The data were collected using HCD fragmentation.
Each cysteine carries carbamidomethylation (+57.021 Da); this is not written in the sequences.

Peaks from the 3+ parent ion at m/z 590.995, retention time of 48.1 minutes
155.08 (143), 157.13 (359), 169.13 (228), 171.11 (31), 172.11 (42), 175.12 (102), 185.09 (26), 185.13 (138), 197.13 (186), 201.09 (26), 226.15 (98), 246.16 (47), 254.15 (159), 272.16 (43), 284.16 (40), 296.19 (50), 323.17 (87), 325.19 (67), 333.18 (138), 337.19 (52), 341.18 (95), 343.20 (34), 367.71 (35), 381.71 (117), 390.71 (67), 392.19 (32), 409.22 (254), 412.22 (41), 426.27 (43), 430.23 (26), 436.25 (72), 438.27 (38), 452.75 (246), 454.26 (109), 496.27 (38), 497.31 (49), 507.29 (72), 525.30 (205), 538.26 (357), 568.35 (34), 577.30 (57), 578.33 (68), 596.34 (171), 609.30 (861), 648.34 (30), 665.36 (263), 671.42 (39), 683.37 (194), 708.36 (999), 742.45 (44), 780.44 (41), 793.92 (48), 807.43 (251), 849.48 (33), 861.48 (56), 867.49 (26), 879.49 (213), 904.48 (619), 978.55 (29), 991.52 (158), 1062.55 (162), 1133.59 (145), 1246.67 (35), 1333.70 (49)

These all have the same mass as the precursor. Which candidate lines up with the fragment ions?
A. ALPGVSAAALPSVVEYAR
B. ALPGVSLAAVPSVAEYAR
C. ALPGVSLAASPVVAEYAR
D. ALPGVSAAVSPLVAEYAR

Answer: C
How many b and y ions does each candidate match? 12 for A, 16 for B, 20 for C and 13 for D.

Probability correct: 99%
Annotation: 708.36 y6+, 609.30 y5+, 904.48 y8+, 157.13 a2+, 538.26 y4+, 409.22 y3+, 807.43 y7+, 452.75 y8++, 169.13 internal-PV-CO, 525.30 b6+, 197.13 internal-PV, 1062.55 y10+, 254.15 internal-PGV, 991.52 y9+, 1133.59 y11+, 155.08 internal-PG, 185.13 b2+, 454.26 internal-PGVSL, 175.12 y1+, 341.18 internal-PGVS, 507.29 b6-H2O+, 296.19 internal-PVV, 1333.70 y13+, 793.92 y16++, 246.16 y2+, 272.16 internal-SLA, 284.16 internal-SPV, 438.27 b5+, 496.27 y9++, 1246.67 y12+, 343.20 internal-SLAA, 849.48 b10-H2O+, 392.19 y3-NH3+, 171.11 internal-VA, 201.09 internal-AE, 867.49 b10+, 185.09 internal-SP